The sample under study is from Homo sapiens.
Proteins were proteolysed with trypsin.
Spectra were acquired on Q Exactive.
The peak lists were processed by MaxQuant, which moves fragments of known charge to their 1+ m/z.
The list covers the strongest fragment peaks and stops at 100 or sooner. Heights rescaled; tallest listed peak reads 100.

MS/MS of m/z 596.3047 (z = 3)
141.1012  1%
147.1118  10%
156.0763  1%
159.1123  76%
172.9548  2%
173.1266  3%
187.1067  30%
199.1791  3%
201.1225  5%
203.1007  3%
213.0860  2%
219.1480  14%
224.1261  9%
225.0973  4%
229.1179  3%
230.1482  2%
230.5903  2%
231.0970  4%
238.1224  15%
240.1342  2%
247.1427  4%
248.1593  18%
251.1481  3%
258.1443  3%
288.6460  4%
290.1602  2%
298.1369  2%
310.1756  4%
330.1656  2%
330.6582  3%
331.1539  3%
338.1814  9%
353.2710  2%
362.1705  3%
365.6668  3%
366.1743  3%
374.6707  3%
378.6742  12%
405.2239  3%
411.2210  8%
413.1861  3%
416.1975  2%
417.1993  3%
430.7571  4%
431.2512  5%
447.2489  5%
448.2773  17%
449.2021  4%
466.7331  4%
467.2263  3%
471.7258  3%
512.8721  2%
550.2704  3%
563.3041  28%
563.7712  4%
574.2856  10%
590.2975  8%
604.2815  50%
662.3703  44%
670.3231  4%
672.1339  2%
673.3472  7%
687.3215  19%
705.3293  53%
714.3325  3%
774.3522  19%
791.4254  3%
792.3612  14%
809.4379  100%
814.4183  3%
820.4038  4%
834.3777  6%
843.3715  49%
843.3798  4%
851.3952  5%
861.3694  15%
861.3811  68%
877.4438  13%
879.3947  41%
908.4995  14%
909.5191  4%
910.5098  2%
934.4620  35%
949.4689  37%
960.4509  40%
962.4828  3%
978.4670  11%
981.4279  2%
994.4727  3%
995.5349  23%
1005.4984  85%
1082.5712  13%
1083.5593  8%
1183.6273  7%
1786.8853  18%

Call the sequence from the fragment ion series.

The 3+ precursor ion, m/z 596.3047, has neutral mass 1785.892 Da.

Reading from the C-terminal end, the y series starts at water plus a proton (19.018):
y1 147.1118: +128.0940 = K
y2 248.1593: +101.0475 = T
y4 448.2773: +200.1180 = a gap that fits L/I + S, or T + V (order open)
y5 563.3041: +115.0268 = D
y6 662.3703: +99.0662 = V
y7 809.4379: +147.0676 = F
y8 908.4995: +99.0616 = V
y9 995.5349: +87.0354 = S
y10 1082.5712: +87.0363 = S
y11 1183.6273: +101.0561 = T
From the final y ion to the whole peptide (MH+): 603.27 = an unread stretch

b series, read from the N-terminus, starting from a proton (1.007):
b2 225.0973: +224.0900 = a gap that fits H + S (order open)
b3 338.1814: +113.0841 = L/I
b5 604.2815: +266.1001 = a gap that fits E + H (order open)
b6 705.3293: +101.0478 = T
b7 792.3612: +87.0319 = S
b8 879.3947: +87.0335 = S
b9 978.4670: +99.0723 = V

Putting the steps together: {224.0900}L{266.1001}TSSVFVD{200.1180}TK. This is not a full sequence. L stands for leucine or isoleucine, which have the same mass.

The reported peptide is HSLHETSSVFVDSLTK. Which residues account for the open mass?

224.0900: HS, 224.091 by calculation
266.1001: HE, 266.102 by calculation
200.1180: SL, 200.116 by calculation
The peptide's calculated mass is 1785.890 Da.

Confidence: 0.99
Peak identities:
- 147.1118: y1+
- 159.1123: SV-CO internal
- 173.1266: SL-CO internal
- 187.1067: SV internal
- 201.1225: SL internal
- 203.1007: ET-CO internal
- 213.0860: ET-H2O internal
- 219.1480: VF-CO internal
- 225.0973: b2+
- 229.1179: b4-H2O++
- 230.1482: y2-H2O+
- 231.0970: ET internal
- 238.1224: b4++
- 247.1427: VF internal
- 248.1593: y2+
- 251.1481: LH internal
- 338.1814: b3+
- 362.1705: FVD internal
- 405.2239: y7++
- 417.1993: DSLT internal
- 431.2512: y4-NH3+
- 448.2773: y4+
- 449.2021: FVDS internal
- 467.2263: SLHE internal
- 563.3041: y5+
- 590.2975: p-H2O+++
- 604.2815: b5+
- 662.3703: y6+
- 670.3231: b12++
- 687.3215: b6-H2O+
- 705.3293: b6+
- 774.3522: b7-H2O+
- 791.4254: y7-H2O+
- 792.3612: b7+
- 809.4379: y7+
- 851.3952: a8+
- 861.3811: b8-H2O+
- 879.3947: b8+
- 908.4995: y8+
- 960.4509: b9-H2O+
- 978.4670: b9+
- 995.5349: y9+
- 1082.5712: y10+
- 1183.6273: y11+
- 1786.8853: p+